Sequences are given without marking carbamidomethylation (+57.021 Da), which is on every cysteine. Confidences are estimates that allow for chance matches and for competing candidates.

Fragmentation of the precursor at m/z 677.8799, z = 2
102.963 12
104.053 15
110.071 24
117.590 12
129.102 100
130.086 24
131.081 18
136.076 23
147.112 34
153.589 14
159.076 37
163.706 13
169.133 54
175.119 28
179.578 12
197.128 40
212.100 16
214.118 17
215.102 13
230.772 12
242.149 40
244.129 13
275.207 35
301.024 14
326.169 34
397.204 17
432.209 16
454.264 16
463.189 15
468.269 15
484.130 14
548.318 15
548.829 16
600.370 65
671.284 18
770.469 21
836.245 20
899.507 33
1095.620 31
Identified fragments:
147.11: y1 +K
275.21: y2 +K
600.37: y5 +PLD
770.47: y7 +AV
899.51: y8 +E
1095.62: y10 +PV
548.32: y10++
159.08: b2 +SA
129.10: y1-H2O
130.09: y1-NH3
131.08: a2
326.17: internal PVE
397.20: internal PVEA
454.26: internal PLDK
Assignment: SATPVEAVPLDKK
Match confidence: confident, 99%
Modifications: none; Molecular formula: C60H103N15O20; Error: -3.8 ppm; Matched intensity: 50%; Neutral mass: 1353.745 Da

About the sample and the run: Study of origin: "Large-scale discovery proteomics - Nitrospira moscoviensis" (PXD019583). The sample under study is from Nitrospira moscoviensis. The sample: run type: fraction series; strain: M-1; genome: NZ_CP011801.1; material: cells; medium: NOB mineral salts medium with nitrite; setting: membrane bioreactor, steady state; extract: soluble protein fraction, high pH reversed-phase fractionated; fraction: high pH fraction 3. Proteins were cut into peptides with trypsin. These spectra were measured on Q Exactive.